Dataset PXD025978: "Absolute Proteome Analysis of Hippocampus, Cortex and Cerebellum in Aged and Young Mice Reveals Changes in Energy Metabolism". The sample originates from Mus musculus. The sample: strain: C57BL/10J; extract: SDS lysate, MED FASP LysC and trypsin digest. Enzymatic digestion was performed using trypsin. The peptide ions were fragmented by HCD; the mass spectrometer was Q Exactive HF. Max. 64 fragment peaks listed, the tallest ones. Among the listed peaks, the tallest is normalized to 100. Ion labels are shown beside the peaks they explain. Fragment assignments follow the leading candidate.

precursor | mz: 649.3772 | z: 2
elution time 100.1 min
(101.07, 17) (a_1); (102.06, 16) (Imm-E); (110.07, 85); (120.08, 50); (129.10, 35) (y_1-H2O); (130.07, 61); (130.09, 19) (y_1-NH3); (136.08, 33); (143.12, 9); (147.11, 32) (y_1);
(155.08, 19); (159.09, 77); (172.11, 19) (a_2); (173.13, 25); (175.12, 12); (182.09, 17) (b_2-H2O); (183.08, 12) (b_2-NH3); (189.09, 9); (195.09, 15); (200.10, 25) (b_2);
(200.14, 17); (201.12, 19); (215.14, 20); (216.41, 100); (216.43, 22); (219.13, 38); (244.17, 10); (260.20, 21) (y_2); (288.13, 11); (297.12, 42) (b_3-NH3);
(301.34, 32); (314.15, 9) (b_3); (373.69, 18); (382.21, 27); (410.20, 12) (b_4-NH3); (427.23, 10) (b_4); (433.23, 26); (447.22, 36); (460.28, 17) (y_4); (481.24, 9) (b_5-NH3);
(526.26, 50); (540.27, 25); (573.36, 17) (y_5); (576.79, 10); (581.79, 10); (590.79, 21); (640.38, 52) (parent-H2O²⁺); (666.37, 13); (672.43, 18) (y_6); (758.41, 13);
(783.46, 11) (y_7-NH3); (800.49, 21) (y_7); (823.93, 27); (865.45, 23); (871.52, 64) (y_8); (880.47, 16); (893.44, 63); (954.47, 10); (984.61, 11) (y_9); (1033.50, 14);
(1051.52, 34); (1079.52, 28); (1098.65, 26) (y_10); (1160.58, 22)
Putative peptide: QANIAQVLAELK [0.99]
Chemical formula: C57H100N16O18
Theoretical neutral mass: 1296.7402 Da
Observed mass: 1296.740 Da
Cleavage: one end was not made by the enzyme
Order not fixed by the main ion series: Q1-A2, A9-E10